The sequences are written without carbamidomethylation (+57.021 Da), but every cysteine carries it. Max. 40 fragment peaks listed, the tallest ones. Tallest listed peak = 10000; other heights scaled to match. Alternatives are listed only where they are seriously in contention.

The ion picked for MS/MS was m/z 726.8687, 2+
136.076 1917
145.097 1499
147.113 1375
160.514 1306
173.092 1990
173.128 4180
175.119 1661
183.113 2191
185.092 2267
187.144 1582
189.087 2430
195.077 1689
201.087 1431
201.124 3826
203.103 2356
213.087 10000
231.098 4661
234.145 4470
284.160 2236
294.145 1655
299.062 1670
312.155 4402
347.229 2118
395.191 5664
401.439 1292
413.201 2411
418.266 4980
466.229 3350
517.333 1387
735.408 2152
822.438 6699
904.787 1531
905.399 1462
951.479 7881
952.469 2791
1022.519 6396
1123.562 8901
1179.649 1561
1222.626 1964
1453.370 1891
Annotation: 145.097: internal-TA-CO | 147.113: y1+ | 173.092: internal-TA | 173.128: internal-TV-CO | 183.113: internal-TV-H2O | 201.087: internal-AE | 201.124: internal-TV | 203.103: a2+ | 213.087: b2-H2O+ | 231.098: b2+ | 234.145: y2+ | 312.155: b3-H2O+ | 347.229: y3+ | 413.201: b4-H2O+ | 418.266: y4+ | 517.333: y5+ | 735.408: y7+ | 822.438: y8+ | 951.479: y9+ | 1022.519: y10+ | 1123.562: y11+ | 1222.626: y12+
ID: ETVTAESSMVALSK
Certainty: almost certain
Theoretical neutral mass: 1451.7178 Da; Precursor mass error: +3.5 ppm; Matched intensity: 70%; Source protein: Elongation factor 2 (A0A0F7SHF5); Organism: Phaffia rhodozyma; Observed mass: 1451.723 Da

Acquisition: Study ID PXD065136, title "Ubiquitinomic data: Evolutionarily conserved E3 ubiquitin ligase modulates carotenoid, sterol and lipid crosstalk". Organism(s): Phaffia rhodozyma. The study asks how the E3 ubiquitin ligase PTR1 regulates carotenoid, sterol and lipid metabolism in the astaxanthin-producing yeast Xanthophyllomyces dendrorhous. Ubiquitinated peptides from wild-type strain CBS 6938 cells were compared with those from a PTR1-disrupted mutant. Conditions of this sample: strain: CBS 6938; genotype: wild type; material: cells; time: 12 h culture; extract: K-ε-GG ubiquitin remnant peptide enrichment. The enzyme used for digestion was trypsin. Instrument and fragmentation method: Q Exactive HF-X, HCD.